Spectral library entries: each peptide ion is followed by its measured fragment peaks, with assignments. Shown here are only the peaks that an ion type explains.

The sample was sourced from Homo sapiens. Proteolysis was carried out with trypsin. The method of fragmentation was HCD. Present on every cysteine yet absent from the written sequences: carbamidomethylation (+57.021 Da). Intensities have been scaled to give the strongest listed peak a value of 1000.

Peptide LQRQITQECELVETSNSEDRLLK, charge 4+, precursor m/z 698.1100
- (215.140 | 123) [int(IT)]
- (230.115 | 180) [int(TQ)]
- (290.079 | 197) [int(EC)]
- (403.163 | 194) [int(CEL)]
- (434.756 | 219) [b7 2+]
- (526.312 | 211) [b4]
- (529.385 | 237) [y4]
- (581.811 | 600) [y10 2+]
- (639.394 | 984) [b5]
- (644.403 | 178) [y5]
- (646.329 | 246) [y11 2+]
- (687.340 | 183) [y12-NH3 2+]
- (695.864 | 1000) [y12 2+]
- (722.428 | 194) [b6-H2O]
- (740.436 | 552) [b6]
- (752.406 | 641) [y13 2+]
- (808.416 | 259) [y14-NH3 2+]
- (816.926 | 745) [y14 2+]
- (868.507 | 305) [b7]
- (896.942 | 615) [y15 2+]
- (952.464 | 282) [y16-H2O 2+]
- (952.954 | 208) [y16-NH3 2+]
- (961.469 | 492) [y16 2+]
- (974.515 | 225) [y8]
- (1061.564 | 676) [y9]
- (1162.595 | 519) [y10]
- (1291.635 | 523) [y11]
Reliability: high

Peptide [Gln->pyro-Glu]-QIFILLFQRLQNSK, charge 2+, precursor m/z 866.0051
- (120.081 | 312) [imm(F)]
- (129.102 | 118) [y1-H2O]
- (147.113 | 103) [y1]
- (197.129 | 70) [a2]
- (208.097 | 40) [b2-NH3]
- (225.123 | 106) [b2]
- (234.144 | 110) [y2]
- (242.150 | 164) [int(LQ)]
- (348.188 | 165) [y3]
- (372.192 | 483) [b3]
- (457.281 | 513) [a4]
- (459.222 | 69) [y4-NH3]
- (485.276 | 870) [b4]
- (567.326 | 113) [y9 2+]
- (598.360 | 480) [b5]
- (623.863 | 126) [y10 2+]
- (680.404 | 66) [y11 2+]
- (711.445 | 85) [b6]
- (745.432 | 207) [y6]
- (856.466 | 97) [y7-NH3]
- (857.003 | 82) [precursor-H2O 2+]
- (857.494 | 156) [precursor-NH3 2+]
- (873.489 | 316) [y7]
- (1002.550 | 41) [y8-H2O]
- (1003.536 | 160) [y8-NH3]
- (1020.557 | 1000) [y8]
- (1116.614 | 181) [y9-NH3]
- (1133.643 | 877) [y9]
- (1142.669 | 89) [b9]
- (1143.672 | 91) [b9 isotope]
- (1229.702 | 100) [y10-NH3]
- (1246.728 | 546) [y10]
- (1255.768 | 123) [b10]
- (1383.825 | 241) [b11]
- (1497.863 | 140) [b12]
- (1584.878 | 81) [b13]
Reliability: high

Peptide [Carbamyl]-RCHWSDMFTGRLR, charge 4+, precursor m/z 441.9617
- (159.092 | 860) [imm(W)]
- (175.119 | 112) [y1]
- (200.114 | 81) [b1]
- (249.106 | 61) [b3 2+]
- (332.150 | 61) [a2]
- (334.107 | 22) [int(SDM)]
- (342.144 | 84) [b4 2+]
- (360.144 | 90) [b2]
- (375.224 | 84) [y6 2+]
- (437.459 | 59) [precursor-H2O 4+]
- (437.705 | 102) [precursor-NH3 4+]
- (437.955 | 61) [precursor-NH3 4+ isotope]
- (469.208 | 167) [a3]
- (480.178 | 173) [b3-NH3]
- (484.300 | 115) [y4-NH3]
- (497.204 | 772) [b3]
- (532.768 | 72) [y9-H2O 2+]
- (541.774 | 1000) [y9 2+]
- (585.348 | 195) [y5-NH3]
- (602.374 | 54) [y5]
- (634.815 | 283) [y10 2+]
- (732.414 | 141) [y6-NH3]
- (749.442 | 45) [y6]
Reliability: high